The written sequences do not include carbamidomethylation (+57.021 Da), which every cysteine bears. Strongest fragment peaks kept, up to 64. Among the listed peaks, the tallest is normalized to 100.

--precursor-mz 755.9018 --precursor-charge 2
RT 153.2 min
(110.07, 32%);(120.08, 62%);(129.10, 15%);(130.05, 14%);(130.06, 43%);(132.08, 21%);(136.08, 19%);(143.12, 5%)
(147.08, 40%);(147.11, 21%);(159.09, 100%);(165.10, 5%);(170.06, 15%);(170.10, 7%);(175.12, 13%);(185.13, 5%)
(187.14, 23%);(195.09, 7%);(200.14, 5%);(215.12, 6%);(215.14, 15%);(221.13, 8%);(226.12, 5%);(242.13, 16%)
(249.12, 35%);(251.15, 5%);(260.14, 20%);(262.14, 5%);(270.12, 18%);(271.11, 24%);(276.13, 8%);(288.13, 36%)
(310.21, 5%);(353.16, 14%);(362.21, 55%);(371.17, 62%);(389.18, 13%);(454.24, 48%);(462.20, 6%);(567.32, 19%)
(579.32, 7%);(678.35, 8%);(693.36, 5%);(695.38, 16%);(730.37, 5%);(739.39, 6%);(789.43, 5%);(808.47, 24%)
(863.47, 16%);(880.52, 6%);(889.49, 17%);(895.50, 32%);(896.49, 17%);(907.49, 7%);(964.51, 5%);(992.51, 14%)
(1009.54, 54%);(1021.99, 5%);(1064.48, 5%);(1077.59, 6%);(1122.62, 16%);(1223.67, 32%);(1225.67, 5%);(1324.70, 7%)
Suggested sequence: WTTLNSLQLHGLQ (0.99)
PTMs: none | Molecular formula: C68H107N19O20 | Theoretical neutral mass: 1509.7940 Da | Precursor error: -3.3 ppm | Matched intensity: 55% | Bond coverage: 10 of 12 | Species: Homo sapiens | Observed mass: 1509.789 Da
Interpreted peaks: H immonium at 110.07, y_1-NH3 at 130.05, y_1 at 147.08, W immonium at 159.09, TL-CO internal at 187.14, HG internal at 195.09, TL internal at 215.14, LH internal at 251.15, a_2 at 260.14, b_2-H2O at 270.12, b_2 at 288.13, b_3-H2O at 371.17, b_3 at 389.18, y_4 at 454.24, y_5 at 567.32, y_6-NH3 at 678.35, y_6 at 695.38, y_7 at 808.47, y_8 at 895.50, y_9-NH3 at 992.51, y_9 at 1009.54, y_10 at 1122.62, y_11 at 1223.67, y_12 at 1324.70

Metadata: The sample was prepared from Homo sapiens. The sample: strain: K562; treatment: none (nuclear proteome); extract: nuclear extract, FASP digest; method: label-free, SAX fractionation; fraction: SAX pH 6. Note that fragmentation was by HCD.